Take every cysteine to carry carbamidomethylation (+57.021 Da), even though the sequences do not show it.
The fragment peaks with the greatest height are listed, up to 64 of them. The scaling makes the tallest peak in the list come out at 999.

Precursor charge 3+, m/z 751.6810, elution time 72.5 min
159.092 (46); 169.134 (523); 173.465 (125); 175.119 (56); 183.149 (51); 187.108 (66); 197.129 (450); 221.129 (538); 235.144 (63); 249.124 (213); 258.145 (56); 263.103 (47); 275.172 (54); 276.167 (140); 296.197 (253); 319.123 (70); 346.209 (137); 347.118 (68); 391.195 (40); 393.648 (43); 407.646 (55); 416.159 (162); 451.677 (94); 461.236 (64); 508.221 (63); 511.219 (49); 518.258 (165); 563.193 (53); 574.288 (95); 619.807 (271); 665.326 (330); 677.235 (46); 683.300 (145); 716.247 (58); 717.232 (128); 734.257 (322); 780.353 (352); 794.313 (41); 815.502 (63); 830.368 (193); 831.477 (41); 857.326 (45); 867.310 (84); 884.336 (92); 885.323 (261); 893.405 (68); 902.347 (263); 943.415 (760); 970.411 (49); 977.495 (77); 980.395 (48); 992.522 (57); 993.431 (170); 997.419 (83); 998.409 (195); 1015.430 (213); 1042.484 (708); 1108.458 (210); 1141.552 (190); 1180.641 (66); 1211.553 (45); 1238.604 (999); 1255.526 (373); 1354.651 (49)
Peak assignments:
159.092	imm. W
169.134	PV-CO internal
197.129	PV internal
258.145	y2-NH3
263.103	DF internal
275.172	y2
296.197	PVV internal
319.123	a2
346.209	y3
347.118	b2
461.236	y4
518.258	y5
563.193	b4
574.288	PVVYD internal
619.807	y11^2
665.326	y6
677.235	b5
716.247	b6-H2O
717.232	b6-NH3
734.257	b6
780.353	y7
884.336	b8-H2O
885.323	b8-NH3
902.347	b8
943.415	y8
997.419	b9-H2O
998.409	b9-NH3
1015.430	b9
1042.484	y9
1141.552	y10
1211.553	b11
1238.604	y11
Ranking:
1) CWTDNGPALPVVYDFGDAQK	70%
2) CWTDNGPAIPVVYDFGDAQK	25%
These differ only by I and L, which have the same mass.

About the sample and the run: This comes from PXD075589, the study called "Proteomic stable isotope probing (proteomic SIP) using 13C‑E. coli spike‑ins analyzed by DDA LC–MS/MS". Conditions of this sample: organism: mouse gut microbiome with Escherichia coli spike-in; material: feces peptides spiked with E. coli peptides; treatment: 13C-labeled E. coli peptide spike-in; dose: 2 atom% 13C. Digestion enzyme: trypsin. MS/MS on Orbitrap Fusion, fragmentation by HCD.